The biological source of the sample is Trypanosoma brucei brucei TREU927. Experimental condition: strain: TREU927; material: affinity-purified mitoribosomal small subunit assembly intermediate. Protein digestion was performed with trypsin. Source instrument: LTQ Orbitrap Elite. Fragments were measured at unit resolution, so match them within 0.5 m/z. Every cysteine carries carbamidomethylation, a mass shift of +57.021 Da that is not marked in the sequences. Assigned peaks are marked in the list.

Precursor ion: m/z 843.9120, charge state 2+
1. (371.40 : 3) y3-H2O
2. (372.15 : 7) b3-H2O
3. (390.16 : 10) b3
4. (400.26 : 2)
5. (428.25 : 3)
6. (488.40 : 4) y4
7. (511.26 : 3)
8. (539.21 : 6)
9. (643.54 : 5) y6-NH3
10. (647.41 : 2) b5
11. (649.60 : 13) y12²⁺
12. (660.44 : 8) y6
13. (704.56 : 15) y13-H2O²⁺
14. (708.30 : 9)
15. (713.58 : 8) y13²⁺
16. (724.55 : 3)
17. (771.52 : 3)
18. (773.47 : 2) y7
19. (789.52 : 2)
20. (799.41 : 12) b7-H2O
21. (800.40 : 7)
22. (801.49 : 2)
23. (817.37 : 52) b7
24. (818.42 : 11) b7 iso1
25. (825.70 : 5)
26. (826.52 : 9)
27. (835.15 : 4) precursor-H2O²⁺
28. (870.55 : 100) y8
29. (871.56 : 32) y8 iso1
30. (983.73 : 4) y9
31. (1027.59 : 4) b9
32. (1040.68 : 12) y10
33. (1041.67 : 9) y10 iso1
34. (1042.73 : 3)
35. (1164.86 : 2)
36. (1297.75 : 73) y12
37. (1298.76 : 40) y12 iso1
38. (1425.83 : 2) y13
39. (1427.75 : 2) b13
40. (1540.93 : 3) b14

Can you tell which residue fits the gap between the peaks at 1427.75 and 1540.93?
Gap of 113.18 observed, consistent with residue mass 113.08 for leucine or isoleucine (L/I).

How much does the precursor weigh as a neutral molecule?
Multiplying (m/z − 1.00728) by 2 gives a neutral mass of 1685.809 Da.

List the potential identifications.
CTQPCGIPLGDVEIK, 0.99

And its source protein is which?
Uncharacterized protein (Tb10.70.6170, Q38C69), residues 23 to 37.